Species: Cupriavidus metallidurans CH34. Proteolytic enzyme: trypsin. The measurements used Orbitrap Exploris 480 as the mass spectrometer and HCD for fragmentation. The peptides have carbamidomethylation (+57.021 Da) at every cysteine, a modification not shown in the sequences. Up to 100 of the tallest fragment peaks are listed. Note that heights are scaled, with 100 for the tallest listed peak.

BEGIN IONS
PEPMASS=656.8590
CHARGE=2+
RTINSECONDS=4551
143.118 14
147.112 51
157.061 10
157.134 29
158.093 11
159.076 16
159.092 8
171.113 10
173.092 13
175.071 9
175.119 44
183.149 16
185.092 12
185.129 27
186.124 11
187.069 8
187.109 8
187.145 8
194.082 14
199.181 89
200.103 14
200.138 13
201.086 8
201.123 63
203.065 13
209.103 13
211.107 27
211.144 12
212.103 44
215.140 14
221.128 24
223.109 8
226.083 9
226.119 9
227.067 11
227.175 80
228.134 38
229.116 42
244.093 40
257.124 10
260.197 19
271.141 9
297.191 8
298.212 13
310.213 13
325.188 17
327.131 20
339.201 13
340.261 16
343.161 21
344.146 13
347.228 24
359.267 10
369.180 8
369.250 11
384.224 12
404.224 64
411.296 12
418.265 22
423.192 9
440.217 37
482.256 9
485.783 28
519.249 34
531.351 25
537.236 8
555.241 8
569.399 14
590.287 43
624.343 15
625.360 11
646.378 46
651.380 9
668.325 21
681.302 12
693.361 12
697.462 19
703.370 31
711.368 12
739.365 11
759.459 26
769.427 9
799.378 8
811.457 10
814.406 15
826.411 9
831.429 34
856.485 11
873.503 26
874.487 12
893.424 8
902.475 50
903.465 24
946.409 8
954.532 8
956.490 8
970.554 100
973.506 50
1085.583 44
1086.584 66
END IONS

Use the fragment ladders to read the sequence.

Precursor at m/z 656.8590 and 2+, hence neutral mass 1311.703 Da.

The y-ion series, read from the C-terminus, with a start of 19.018 (water plus a proton):
y1 147.112: +128.094 = K
y2 260.197: +113.085 = L/I
y3 347.228: +87.031 = S
y4 418.265: +71.037 = A
y5 531.351: +113.086 = L/I
y6 646.378: +115.027 = D
y7 759.459: +113.081 = L/I
y8 873.503: +114.044 = N
y9 970.554: +97.051 = P
y10 1085.583: +115.029 = D
Whole peptide (MH+) minus the last y ion: 227.13 = a gap (could be A + R, or L/I + N, or Q + V, in either order)

In the b series, reading runs from the N-terminus and begins at a proton (1.007):
b2 228.134: +227.127 = a gap (could be A + R, or L/I + N, or Q + V, in either order)
b3 343.161: +115.027 = D
b4 440.217: +97.056 = P

Putting the steps together: <gap 227.127>DPNLDLASLK. This is not a full sequence. Each L may be isoleucine.

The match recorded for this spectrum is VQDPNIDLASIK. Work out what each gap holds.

VQ accounts for the 227.127 gap (calc. 227.127).
Total: 1311.703 Da calculated, 1311.703 Da from the precursor.

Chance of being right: 99%
Annotated peaks:
147.112 → y1
260.197 → y2
347.228 → y3
418.265 → y4
531.351 → y5
646.378 → y6
759.459 → y7
873.503 → y8
970.554 → y9
485.783 → y9 2+
1085.583 → y10
228.134 → b2
343.161 → b3
440.217 → b4
856.485 → y8-NH3
211.107 → b2-NH3
423.192 → b4-NH3
537.236 → b5-NH3
200.138 → a2
325.188 → int PNI
327.131 → int DPN